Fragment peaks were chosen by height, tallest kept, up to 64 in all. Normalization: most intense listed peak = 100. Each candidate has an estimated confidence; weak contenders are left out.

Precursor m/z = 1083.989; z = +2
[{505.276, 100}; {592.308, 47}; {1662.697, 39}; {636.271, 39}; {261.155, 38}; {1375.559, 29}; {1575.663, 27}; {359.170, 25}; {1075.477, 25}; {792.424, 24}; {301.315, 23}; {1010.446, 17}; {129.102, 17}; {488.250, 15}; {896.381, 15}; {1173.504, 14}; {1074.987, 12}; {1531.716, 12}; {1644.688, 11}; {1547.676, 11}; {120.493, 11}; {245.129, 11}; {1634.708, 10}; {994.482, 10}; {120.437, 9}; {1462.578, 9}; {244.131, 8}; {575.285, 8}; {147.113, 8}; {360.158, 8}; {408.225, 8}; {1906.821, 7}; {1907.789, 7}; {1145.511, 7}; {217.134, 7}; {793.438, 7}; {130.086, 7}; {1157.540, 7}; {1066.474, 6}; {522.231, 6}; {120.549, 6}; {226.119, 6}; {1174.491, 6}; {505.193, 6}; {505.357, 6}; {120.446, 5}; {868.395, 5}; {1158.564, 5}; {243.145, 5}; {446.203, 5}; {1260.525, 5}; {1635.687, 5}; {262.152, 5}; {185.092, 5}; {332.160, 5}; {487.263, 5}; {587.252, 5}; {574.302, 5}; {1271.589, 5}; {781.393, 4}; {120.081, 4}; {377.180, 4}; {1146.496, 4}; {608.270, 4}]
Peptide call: SRDYNPYNYSDSISPFNK
Probability: 99%
Formula: C96H135N25O33
Cleavages seen: 14 of 17
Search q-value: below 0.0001
From protein: CLIP-associating protein 2 (Clasp2, Q8BRT1)
Precursor neutral mass: 2165.963 Da
Order not fixed by the main ion series: S1-D3, P6-Y7
Ion assignments: [(120.08, "imm(F)"), (129.10, "y(1)-18"), (130.09, "y(1)-17"), (147.11, "y(1)"), (185.09, "internal SP"), (217.13, "internal PF-28"), (243.15, "y(2)-18"), (244.13, "y(2)-17"), (245.13, "internal PF"), (261.16, "y(2)"), (332.16, "internal SPF"), (359.17, "b(3)"), (408.23, "y(3)"), (446.20, "internal SPFN"), (487.26, "y(4)-18"), (488.25, "y(4)-17"), (505.28, "y(4)"), (522.23, "b(4)"), (574.30, "y(5)-18"), (575.29, "y(5)-17"), (587.25, "b(9)^2"), (592.31, "y(5)"), (636.27, "b(5)"), (792.42, "y(7)"), (868.40, "a(7)"), (896.38, "b(7)"), (994.48, "y(9)"), (1074.99, "precursor-18^2"), (1075.48, "precursor-17^2"), (1157.54, "y(10)"), (1173.50, "b(9)"), (1260.53, "b(10)"), (1271.59, "y(11)"), (1375.56, "b(11)"), (1462.58, "b(12)"), (1531.72, "y(13)"), (1547.68, "a(13)"), (1575.66, "b(13)"), (1634.71, "a(14)"), (1644.69, "b(14)-18"), (1662.70, "b(14)"), (1906.82, "b(16)")]

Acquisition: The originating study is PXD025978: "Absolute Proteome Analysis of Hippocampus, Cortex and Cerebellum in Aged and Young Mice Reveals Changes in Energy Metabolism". Sample organism: Mus musculus. The digest was prepared with trypsin. Run on Q Exactive HF, fragmented with HCD.